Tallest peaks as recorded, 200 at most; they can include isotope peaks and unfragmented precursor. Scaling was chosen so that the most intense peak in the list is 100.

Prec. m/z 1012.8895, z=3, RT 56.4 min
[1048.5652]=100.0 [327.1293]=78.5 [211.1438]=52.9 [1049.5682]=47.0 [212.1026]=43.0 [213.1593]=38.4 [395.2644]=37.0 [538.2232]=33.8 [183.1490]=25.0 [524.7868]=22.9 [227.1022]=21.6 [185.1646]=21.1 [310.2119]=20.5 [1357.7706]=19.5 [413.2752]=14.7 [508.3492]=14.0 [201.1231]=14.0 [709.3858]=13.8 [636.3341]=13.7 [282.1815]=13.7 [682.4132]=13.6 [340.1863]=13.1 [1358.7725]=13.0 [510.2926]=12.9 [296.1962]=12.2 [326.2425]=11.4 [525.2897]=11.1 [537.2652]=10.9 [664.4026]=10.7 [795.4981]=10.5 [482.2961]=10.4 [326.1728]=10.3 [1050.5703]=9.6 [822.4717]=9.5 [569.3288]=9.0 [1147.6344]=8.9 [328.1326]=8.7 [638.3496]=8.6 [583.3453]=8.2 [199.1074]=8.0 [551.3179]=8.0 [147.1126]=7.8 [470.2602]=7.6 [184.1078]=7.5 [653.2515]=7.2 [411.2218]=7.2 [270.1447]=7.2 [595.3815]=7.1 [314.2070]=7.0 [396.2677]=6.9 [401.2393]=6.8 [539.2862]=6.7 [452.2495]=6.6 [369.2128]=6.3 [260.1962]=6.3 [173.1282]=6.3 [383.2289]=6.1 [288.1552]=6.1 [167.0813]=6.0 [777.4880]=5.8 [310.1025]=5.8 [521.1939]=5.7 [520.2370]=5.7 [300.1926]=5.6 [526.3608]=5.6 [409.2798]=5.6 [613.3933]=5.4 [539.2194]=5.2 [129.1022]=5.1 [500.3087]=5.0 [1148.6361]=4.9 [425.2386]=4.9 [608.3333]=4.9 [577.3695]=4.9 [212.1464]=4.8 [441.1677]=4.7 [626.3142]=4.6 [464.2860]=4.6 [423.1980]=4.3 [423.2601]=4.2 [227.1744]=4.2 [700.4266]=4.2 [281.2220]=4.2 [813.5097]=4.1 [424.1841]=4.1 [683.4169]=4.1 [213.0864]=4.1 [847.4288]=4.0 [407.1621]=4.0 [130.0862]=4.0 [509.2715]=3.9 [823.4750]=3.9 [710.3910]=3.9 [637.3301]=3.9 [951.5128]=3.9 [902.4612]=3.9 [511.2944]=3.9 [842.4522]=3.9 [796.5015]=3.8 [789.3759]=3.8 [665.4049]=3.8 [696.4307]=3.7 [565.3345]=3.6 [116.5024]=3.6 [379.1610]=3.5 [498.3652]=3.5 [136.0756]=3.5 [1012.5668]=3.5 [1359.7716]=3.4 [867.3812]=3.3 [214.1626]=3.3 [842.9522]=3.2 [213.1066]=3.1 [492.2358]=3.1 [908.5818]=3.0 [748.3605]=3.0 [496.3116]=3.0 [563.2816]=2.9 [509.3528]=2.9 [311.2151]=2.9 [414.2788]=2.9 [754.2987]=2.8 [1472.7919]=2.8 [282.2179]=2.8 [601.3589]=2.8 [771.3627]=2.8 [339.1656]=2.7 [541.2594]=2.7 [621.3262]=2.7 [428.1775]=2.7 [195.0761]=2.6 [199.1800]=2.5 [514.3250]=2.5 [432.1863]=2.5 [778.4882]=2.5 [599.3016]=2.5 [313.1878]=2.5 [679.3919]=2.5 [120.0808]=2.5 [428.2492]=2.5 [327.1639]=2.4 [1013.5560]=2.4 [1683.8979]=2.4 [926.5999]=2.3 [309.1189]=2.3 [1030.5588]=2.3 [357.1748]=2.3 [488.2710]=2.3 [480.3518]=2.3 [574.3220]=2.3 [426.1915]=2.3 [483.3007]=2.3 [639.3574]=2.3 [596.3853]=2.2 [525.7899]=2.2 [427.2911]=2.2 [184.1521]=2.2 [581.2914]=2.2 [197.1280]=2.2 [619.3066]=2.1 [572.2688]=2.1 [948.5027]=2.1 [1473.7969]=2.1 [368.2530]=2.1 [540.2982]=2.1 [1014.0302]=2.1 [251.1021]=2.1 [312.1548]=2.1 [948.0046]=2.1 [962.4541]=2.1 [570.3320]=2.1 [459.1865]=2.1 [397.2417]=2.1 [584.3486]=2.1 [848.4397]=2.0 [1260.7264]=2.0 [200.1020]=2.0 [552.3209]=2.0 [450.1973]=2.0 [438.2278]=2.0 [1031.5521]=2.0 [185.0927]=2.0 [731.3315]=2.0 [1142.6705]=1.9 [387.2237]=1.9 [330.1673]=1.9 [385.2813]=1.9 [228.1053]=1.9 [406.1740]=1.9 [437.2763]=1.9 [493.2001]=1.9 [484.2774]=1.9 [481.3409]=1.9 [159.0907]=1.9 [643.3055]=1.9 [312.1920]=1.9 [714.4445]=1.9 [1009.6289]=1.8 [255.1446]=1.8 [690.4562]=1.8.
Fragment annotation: no assignments
Suggested sequence: no reliable match

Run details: Sample species: Prorocentrum donghaiense. The sample was digested using trypsin. Tandem mass spectra were obtained on Q Exactive HF by means of HCD fragmentation.